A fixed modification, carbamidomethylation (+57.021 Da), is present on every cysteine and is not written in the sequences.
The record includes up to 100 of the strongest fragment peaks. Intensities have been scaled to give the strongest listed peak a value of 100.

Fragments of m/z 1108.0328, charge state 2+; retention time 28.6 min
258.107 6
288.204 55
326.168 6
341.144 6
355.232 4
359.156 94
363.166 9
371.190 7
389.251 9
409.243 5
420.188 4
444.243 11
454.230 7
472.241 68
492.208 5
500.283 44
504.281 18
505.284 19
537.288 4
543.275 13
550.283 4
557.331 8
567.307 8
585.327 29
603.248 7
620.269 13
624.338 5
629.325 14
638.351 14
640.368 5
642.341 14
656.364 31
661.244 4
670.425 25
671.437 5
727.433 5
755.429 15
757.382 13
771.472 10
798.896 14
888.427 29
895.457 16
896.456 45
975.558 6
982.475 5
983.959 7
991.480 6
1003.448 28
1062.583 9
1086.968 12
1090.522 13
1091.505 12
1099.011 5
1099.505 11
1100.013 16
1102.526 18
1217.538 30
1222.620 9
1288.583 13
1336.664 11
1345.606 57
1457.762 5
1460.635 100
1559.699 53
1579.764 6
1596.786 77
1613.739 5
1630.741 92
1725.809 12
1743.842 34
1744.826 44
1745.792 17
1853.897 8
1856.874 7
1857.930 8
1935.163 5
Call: TEQIIAVDGADVDMQEPDLR
ID confidence: firm, 99%
Formula: C92H151N25O36S | Calculated monoisotopic mass: 2214.0474 Da | Explained intensity: 59% | Protein: tRNA pseudouridine synthase D (truD, Q1D5D5) | Precursor neutral mass: 2214.051 Da | Order not fixed by the main ion series: T1-Q3, P17-D18, L19-R20
Explained peaks: 258.107: int. EQ; 288.204: y2; 341.144: b3-H2O; 355.232: int. QII; 359.156: b3; 371.190: int. EQI; 444.243: a4; 454.230: b4-H2O; 472.241: b4; 500.283: y4; 557.331: a5; 567.307: b5-H2O; 585.327: b5; 629.325: y5; 638.351: b6-H2O; 656.364: b6; 727.433: a7; 755.429: b7; 757.382: y6; 888.427: y7; 1003.448: y8; 1102.526: y9; 1217.538: y10; 1288.583: y11; 1345.606: y12; 1460.635: y13; 1559.699: y14; 1630.741: y15; 1725.809: y16-H2O

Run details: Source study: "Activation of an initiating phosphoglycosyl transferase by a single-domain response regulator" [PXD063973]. The sample comes from Myxococcus xanthus DK 1622. Conditions of this sample: strain: DK1622 background; material: cells. Enzyme used for proteolysis: trypsin. The fragmentation method was HCD, and the measurements were made on Orbitrap Exploris 480.